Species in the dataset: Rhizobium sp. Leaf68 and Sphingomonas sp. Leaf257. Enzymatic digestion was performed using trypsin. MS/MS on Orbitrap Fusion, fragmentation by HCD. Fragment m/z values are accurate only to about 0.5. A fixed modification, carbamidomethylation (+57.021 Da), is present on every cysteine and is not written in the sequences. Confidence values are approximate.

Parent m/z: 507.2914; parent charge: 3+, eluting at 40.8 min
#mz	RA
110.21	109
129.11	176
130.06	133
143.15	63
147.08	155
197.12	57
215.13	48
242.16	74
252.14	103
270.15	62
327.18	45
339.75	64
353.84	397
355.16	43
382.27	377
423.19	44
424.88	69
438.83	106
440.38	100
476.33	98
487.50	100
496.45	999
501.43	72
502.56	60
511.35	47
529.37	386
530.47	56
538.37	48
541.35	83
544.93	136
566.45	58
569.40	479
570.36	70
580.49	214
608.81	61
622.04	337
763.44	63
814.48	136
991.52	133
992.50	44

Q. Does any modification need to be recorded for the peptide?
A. Modifications to report: none.

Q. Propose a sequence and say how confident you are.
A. RAVLEHGLDPATIK, almost certain, 99%

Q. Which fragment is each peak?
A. 147.08 (y1) | 529.37 (y5) | 814.48 (y8) | 476.33 (y9++) | 327.18 (b3) | 440.38 (b4) | 569.40 (b5) | 353.84 (b6++) | 763.44 (b7) | 382.27 (b7++) | 438.83 (b8++) | 991.52 (b9) | 496.45 (b9++) | 544.93 (b10++) | 580.49 (b11++) | 242.16 (y2-H2O) | 511.35 (y5-H2O) | 487.50 (b9-H2O++) | 622.04 (b12-H2O++) | 129.11 (a1 or y1-H2O) | 501.43 (p-H2O+++) | 110.21 (immonium H) | 530.47 (y5 isotope) | 570.36 (b5 isotope) | 992.50 (b9 isotope)